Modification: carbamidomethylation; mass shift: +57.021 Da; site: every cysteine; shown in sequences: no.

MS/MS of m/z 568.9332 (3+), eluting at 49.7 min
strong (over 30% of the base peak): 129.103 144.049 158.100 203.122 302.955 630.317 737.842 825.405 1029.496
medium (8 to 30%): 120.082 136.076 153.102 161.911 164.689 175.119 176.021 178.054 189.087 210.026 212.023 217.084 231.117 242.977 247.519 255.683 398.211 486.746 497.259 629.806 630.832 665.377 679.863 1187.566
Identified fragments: 175.119 -> y1, 665.377 -> y5, 825.405 -> y6, 486.746 -> y7(2+), 1029.496 -> y8, 1187.566 -> y10, 629.806 -> y11(2+), 737.842 -> y13(2+), 231.117 -> b2, 203.122 -> a2, 189.087 -> int. SE-CO, 217.084 -> int. SE, 120.082 -> imm. F
Peptide: MVSEAGTGFCFNTKR, very high, 99%
Modifications: only the fixed ones; Molecular formula: C72H113N21O23S2; Monoisotopic mass: 1703.7760 Da; Precursor mass error: +1.1 ppm; Matched intensity: 45%; Bond coverage: 8 of 14; From protein: Large ribosomal subunit protein bL33m (MRPL33, O75394); Measured neutral mass: 1703.778 Da

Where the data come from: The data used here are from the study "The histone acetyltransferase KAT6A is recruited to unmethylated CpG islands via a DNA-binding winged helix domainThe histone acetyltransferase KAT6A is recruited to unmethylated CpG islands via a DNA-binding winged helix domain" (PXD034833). The specimen is from Homo sapiens. Experimental condition: strain: HEK293; material: cells; extract: FLAG immunoprecipitation. Digestion enzyme: trypsin. The mass spectrometer used was Q Exactive HF, with HCD as the fragmentation method.